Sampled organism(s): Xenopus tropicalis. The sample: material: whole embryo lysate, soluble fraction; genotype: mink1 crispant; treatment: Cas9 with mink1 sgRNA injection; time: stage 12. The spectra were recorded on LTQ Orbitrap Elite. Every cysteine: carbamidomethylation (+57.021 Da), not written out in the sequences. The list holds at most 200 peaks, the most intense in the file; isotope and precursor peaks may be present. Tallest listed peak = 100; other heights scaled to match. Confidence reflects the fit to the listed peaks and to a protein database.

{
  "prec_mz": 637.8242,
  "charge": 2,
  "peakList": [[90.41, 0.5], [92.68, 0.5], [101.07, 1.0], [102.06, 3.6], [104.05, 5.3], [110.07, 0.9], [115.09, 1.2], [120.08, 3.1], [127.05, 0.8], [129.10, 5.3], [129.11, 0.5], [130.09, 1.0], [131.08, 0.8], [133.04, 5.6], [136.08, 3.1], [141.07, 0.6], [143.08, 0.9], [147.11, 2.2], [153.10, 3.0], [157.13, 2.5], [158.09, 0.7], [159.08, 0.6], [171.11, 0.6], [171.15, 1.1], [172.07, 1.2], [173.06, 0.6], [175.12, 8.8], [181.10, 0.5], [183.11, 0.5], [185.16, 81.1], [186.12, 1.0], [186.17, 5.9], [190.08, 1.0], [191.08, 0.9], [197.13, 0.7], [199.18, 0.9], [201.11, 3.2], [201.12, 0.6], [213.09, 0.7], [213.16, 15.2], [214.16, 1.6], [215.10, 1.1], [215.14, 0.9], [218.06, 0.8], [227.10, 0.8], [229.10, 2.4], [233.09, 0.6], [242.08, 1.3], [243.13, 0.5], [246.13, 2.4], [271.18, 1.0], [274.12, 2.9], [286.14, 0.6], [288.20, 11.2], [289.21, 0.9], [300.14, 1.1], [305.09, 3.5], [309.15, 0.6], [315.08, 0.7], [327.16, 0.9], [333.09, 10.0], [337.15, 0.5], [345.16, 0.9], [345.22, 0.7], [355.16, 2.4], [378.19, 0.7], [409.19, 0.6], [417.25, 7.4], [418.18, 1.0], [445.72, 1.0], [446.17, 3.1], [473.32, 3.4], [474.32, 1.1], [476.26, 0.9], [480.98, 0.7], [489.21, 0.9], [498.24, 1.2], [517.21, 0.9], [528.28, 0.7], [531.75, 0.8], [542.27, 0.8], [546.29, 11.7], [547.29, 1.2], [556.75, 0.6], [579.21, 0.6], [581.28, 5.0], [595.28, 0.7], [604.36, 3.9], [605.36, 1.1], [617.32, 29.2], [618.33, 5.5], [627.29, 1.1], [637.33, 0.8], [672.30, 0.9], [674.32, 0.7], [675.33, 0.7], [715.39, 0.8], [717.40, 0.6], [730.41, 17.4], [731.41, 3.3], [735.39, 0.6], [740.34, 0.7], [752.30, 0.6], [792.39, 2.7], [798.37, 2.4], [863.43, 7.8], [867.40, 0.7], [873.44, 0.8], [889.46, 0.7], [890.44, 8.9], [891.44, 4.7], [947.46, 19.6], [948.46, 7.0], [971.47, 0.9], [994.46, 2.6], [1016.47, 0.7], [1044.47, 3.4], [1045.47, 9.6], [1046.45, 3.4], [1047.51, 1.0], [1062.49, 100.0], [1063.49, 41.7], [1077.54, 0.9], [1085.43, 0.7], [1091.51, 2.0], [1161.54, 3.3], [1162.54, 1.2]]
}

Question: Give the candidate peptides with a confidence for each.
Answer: LVN[Deamidated]GCLAEELR
Confidence in the match: 99%
Other contenders: none

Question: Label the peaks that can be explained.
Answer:
ion	m/z
y9	1062.49
a2	185.16
y9+i	1063.49
y5	617.32
y8	947.46
y6	730.41
b2	213.16
y4	546.29
y2	288.20
internal N[Deamidated]GC	333.09
y9-NH3	1045.47
y7	890.44
y1	175.12
y3	417.25
y8+i	948.46
a2+i	186.17
imm C(cam)	133.04
y5+i	618.33
y10^2	581.28
y7+i	891.44
imm E	102.06
y9-NH3+i	1046.45
y6+i	731.41
internal N[Deamidated]GCL	446.17
internal CL	274.12
internal CL-CO	246.13
b2+i	214.16
y4+i	547.29
internal VN[Deamidated]	215.10
y2-NH3	271.18
y7^2	445.72
y2+i	289.21
internal CLA	345.16
internal EL-CO	215.14
y9^2	531.75
internal GC	218.06
y4-H2O	528.28
y1-NH3	158.09
internal N[Deamidated]G	173.06
internal EL	243.13
imm R	129.11

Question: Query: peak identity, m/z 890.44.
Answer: Peak at m/z 890.44, assigned y7: the last 7 residues (CLAEELR), charge 1+.

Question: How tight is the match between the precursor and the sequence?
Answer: Calculated m/z 637.8241 implies an error of +0.2 ppm.

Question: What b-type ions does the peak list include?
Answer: b2.